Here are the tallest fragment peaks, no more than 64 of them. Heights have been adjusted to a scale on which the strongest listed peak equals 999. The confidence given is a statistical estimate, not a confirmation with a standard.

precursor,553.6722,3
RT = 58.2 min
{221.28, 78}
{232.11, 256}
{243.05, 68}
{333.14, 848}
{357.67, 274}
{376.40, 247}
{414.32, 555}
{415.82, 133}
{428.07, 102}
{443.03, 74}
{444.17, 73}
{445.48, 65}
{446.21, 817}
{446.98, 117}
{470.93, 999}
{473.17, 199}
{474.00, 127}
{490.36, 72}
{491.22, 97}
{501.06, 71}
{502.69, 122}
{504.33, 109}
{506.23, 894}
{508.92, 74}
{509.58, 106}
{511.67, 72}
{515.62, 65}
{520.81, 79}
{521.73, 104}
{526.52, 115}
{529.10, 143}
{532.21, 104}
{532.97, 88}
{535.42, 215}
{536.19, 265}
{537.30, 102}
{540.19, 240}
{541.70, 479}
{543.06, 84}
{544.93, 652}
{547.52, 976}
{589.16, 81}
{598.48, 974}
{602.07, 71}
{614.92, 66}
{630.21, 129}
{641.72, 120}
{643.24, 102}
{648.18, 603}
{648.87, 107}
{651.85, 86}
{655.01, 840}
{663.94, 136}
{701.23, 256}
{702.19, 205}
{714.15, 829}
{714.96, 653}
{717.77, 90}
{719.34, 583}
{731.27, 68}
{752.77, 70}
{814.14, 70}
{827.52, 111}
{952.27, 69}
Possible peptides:
#1 (tmt)-SALAAAILATTLTGR (prob. 99%)
Chemical formula: C70[13C]4H132N19[15N]O22
Mass error: +1.1 ppm
Backbone bonds with an ion: 7 of 14
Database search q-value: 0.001
Precursor neutral mass: 1657.995 Da
Order not shown by the fragments: S1-A5, A6-I7, G14-R15
Annotated peaks:
b8(2+): 470.93
b11-H2O(2+): 598.48
b9(2+): 506.23
y3: 333.14
b12-H2O(2+): 655.01
b13(2+): 714.15
y4: 446.21
y6: 648.18
y7: 719.34
b7(2+): 414.32
y2: 232.11
y11-H2O(2+): 535.42
b12(2+): 663.94
b7: 827.52
b5: 643.24
y10(2+): 508.92

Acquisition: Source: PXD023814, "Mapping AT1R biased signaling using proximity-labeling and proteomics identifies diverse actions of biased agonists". Source organism: Homo sapiens. The sample: material: cells (streptavidin-enriched proximity-labeled proteins); genotype: doxycycline-inducible AT1R-APEX overexpression; extract: biotin-streptavidin enrichment; method: TMT multiplexed labeling, Orbitrap. Protease for the digest: trypsin. Tandem mass spectra were obtained by CID. Fragment tolerance: 0.5 m/z.